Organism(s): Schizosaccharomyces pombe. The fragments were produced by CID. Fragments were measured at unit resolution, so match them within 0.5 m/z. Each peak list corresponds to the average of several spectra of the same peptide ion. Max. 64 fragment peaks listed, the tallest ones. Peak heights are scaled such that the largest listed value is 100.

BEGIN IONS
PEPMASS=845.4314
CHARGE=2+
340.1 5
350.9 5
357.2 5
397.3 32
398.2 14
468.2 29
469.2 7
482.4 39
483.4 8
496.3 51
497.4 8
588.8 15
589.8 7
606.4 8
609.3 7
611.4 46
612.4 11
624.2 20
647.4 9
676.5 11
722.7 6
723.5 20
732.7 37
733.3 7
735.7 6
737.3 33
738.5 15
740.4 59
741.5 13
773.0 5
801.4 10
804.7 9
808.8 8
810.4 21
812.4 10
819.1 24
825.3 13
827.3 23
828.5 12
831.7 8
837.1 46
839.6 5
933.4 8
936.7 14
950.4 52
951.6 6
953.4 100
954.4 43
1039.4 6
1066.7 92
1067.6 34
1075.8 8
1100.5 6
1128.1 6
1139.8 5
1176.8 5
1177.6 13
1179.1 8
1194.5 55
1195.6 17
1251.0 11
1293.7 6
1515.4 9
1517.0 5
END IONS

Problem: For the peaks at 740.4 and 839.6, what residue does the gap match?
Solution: The peaks are 99.2 apart, matching valine (V) with residue mass 99.1.

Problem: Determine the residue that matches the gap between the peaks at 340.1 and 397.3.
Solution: The step is 57.2; glycine (G) has residue mass 57.0 and matches it.

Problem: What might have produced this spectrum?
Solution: E[Glu->pyro-Glu]DLGVQINVEEGHIR [very high]

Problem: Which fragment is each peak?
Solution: y4 at 482.4; y5 at 611.4; y6 at 740.4; y7 at 839.6; y8 at 953.4; y9 at 1066.7; y10 at 1194.5; y11 at 1293.7; y11(2+) at 647.4; y13(2+) at 732.7; b3 at 340.1; b4 at 397.3; b5 at 496.3; b6 at 624.2; b7 at 737.3; b9 at 950.4; y10-18 at 1176.8; y10-17 at 1177.6; y10-18(2+) at 588.8; b6-18 at 606.4; b9-17 at 933.4; a5 at 468.2; y6-17 or y13-18(2+) at 723.5; y4 13C at 483.4; b5 13C at 497.4; y5 13C at 612.4; y6 13C at 741.5; b9 13C at 951.6; y8 13C at 954.4; y9 13C at 1067.6; y10 13C at 1195.6

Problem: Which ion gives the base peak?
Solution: m/z 953.4 corresponds to y8, i.e. the last 8 residues (NVEEGHIR), charge 1+.